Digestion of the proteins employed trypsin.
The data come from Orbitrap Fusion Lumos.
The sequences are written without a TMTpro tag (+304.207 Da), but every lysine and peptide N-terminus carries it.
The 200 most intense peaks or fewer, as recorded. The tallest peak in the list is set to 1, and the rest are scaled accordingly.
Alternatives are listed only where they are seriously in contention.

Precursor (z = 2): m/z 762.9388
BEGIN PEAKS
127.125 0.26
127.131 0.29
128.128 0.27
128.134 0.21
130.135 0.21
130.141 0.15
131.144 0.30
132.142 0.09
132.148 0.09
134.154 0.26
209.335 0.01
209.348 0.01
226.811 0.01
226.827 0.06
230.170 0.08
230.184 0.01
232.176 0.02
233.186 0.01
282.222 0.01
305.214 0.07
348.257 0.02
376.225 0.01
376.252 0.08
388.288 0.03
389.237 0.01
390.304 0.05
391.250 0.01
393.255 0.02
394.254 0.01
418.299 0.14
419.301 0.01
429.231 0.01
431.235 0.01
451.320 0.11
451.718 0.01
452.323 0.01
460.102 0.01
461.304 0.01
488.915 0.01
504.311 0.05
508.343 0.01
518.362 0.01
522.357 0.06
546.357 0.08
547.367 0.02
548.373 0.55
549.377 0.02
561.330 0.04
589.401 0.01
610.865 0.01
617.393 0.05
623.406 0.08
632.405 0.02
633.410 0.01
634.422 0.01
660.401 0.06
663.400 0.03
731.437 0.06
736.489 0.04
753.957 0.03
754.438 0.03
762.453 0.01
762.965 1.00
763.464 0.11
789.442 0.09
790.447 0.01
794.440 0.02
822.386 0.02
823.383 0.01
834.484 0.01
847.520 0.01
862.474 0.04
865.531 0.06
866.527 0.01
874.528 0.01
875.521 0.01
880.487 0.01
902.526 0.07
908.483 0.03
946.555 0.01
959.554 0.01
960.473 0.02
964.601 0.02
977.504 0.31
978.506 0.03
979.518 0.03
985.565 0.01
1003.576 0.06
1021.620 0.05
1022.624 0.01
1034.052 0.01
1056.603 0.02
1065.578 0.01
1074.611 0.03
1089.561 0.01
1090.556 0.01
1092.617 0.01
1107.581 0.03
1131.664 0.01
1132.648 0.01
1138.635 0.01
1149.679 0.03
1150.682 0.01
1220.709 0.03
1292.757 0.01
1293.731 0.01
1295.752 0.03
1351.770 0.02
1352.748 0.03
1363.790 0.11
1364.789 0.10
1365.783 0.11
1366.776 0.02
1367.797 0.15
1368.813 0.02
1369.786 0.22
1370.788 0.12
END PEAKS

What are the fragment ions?
451.32 is y1 +K | 548.37 is y2 +P | 663.40 is y3 +D | 794.44 is y4 +M | 908.48 is y5 +N | 1107.58 is y7 +QA | 418.30 is b1 +I | 546.36 is b2 +Q | 617.39 is b3 +A | 731.44 is b4 +N | 862.47 is b5 +M | 977.50 is b6 +D | 1089.56 is y7-H2O | 1090.56 is y7-NH3 | 960.47 is b6-NH3 | 390.30 is a1 | 518.36 is a2 | 589.40 is a3 | 834.48 is a5 | 305.21 is tag ion | 127.13 is reporter ion | 127.13 is reporter ion | 128.13 is reporter ion | 128.13 is reporter ion | 130.14 is reporter ion | 130.14 is reporter ion | 131.14 is reporter ion | 132.14 is reporter ion | 132.15 is reporter ion | 134.15 is reporter ion | 419.30 is b1 isotope | 452.32 is y1 isotope | 549.38 is y2 isotope | 978.51 is b6 isotope | 979.52 is b6 2nd isotope

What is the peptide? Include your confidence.
IQANMDPK
Chance of being right: 99%